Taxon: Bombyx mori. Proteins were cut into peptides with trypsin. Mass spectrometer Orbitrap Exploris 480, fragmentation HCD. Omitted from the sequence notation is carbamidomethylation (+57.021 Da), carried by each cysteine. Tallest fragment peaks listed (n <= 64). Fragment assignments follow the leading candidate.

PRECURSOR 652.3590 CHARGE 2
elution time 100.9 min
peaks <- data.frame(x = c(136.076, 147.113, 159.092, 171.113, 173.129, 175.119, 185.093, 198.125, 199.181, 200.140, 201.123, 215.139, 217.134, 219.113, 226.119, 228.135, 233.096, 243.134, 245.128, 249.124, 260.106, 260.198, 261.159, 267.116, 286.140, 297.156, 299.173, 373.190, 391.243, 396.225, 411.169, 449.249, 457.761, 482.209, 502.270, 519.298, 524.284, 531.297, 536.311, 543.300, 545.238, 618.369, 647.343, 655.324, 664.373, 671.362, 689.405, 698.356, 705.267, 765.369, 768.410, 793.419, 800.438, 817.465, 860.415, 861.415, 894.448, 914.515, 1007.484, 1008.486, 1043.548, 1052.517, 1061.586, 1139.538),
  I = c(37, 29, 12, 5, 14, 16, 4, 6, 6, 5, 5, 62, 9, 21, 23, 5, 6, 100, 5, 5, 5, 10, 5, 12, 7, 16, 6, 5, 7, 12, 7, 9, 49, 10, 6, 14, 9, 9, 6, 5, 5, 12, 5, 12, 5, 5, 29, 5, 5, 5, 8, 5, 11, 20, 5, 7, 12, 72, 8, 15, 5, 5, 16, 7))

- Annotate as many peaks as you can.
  [(147.113, "y1 +K"), (260.198, "y2 +L"), (391.243, "y3 +M"), (519.298, "y4 +Q"), (618.369, "y5 +V"), (689.405, "y6 +A"), (817.465, "y7 +Q"), (914.515, "y8 +P"), (457.761, "y8++"), (1061.586, "y9 +F"), (531.297, "y9++"), (243.134, "b2 +LE"), (502.270, "y4-NH3"), (800.438, "y7-NH3"), (449.249, "y8-NH3++"), (215.139, "a2"), (198.125, "internal PQ-CO"), (200.140, "internal VQ-CO"), (217.134, "internal FP-CO"), (226.119, "internal PQ"), (228.135, "internal VQ"), (245.128, "internal FP"), (260.106, "internal QM"), (297.156, "internal PQA"), (299.173, "internal QAV"), (373.190, "internal FPQ"), (396.225, "internal PQAV"), (524.284, "internal PQAVQ"), (655.324, "internal PQAVQM")]

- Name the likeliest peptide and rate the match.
  LEFPQAVQMLK
P(correct): 0.99
Probably mixed in: LGDMQCLSSATEQFLEK/3 at m/z 652.97, with b2 171.113, b3 286.140, y4 536.311, b5 545.238, y5 664.373